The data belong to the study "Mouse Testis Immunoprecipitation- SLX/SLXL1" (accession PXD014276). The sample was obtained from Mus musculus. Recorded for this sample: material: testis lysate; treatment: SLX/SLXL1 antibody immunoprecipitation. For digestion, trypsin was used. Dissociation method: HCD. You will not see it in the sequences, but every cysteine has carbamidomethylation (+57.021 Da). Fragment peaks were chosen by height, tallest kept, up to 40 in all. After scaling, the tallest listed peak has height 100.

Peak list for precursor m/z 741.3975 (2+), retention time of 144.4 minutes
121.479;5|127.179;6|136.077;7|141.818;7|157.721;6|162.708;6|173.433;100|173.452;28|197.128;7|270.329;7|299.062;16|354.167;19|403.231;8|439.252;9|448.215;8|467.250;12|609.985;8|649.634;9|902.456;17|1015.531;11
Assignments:
b3 354.167
y7 902.456
b4 467.250
y8 1015.531
a4 439.252
y3 403.231
a2 197.128
Possible identities:
#1 [-17.0265]-QLELLEQIEQQK - strong
Modified residues: cyclisation to pyroglutamate on the N-terminus
Formula: C65H108N16O23
Monoisotopic mass: 1480.7773 Da
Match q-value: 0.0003
Protein: Centrosomal protein of 295 kDa (Cep295, Q8BQ48)
Residues: 503-514
Observed mass: 1480.780 Da